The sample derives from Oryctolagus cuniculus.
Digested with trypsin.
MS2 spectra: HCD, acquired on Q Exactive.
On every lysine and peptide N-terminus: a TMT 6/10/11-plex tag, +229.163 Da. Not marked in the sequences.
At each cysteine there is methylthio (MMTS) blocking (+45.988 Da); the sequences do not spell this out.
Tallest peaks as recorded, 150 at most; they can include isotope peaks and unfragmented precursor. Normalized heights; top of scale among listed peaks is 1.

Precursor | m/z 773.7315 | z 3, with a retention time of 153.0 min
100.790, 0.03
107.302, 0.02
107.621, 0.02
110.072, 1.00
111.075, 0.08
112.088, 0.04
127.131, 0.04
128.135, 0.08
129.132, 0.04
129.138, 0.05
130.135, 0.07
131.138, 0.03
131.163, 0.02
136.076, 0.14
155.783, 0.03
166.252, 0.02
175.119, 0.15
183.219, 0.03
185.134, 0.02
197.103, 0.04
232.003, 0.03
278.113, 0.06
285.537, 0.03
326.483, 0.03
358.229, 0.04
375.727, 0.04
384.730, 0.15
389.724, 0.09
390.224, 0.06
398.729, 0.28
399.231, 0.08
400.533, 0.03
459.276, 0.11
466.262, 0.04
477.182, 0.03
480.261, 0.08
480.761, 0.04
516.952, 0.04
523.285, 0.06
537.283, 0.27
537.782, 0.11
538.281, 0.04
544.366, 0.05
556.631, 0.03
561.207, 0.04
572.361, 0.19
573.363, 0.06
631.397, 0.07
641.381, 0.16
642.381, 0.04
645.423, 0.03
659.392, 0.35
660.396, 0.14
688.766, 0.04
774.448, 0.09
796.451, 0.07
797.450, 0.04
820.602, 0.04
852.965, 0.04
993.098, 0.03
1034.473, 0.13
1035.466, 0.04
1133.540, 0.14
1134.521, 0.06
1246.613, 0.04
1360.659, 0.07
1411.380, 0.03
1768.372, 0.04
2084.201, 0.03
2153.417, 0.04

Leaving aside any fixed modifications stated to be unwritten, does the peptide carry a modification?
No modification to report.

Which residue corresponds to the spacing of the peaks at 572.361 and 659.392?
The gap amounts to 87.031; the matching residue is serine (S) at residue mass 87.032.

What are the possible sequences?
GATLSHYNIVNNSNMIGER - secure, 99%

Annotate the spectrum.
110.072 Imm-H, 111.075 Imm-H isotope, 112.088 Imm-R-17, 127.131 reporter, 128.135 reporter, 129.132 reporter, 129.138 reporter, 130.135 reporter, 131.138 reporter, 136.076 Imm-Y, 175.119 y_1, 278.113 internal YN, 358.229 b_2, 389.724 b_6-18^2, 390.224 b_6-18^2 isotope, 398.729 b_6^2, 399.231 b_6^2 isotope, 459.276 b_3, 480.261 b_7^2, 480.761 b_7^2 isotope, 537.283 b_8^2, 537.782 b_8^2 isotope, 538.281 b_8^2 2nd isotope, 544.366 a_4, 572.361 b_4, 573.363 b_4 isotope, 631.397 a_5, 641.381 b_5-18, 642.381 b_5-18 isotope, 659.392 b_5, 660.396 b_5 isotope, 796.451 b_6, 797.450 b_6 isotope, 1034.473 y_9, 1133.540 y_10, 1246.613 y_11, 1360.659 y_12

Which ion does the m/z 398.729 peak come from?
m/z 398.729: b_6^2, the first 6 residues (GATLSH), charge 2+.

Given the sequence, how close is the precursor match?
Calculated m/z 773.7286 implies an error of +3.7 ppm.

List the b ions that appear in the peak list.
b2, b3, b4, b5, b6, b7 and b8.

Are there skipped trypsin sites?
Zero missed sites.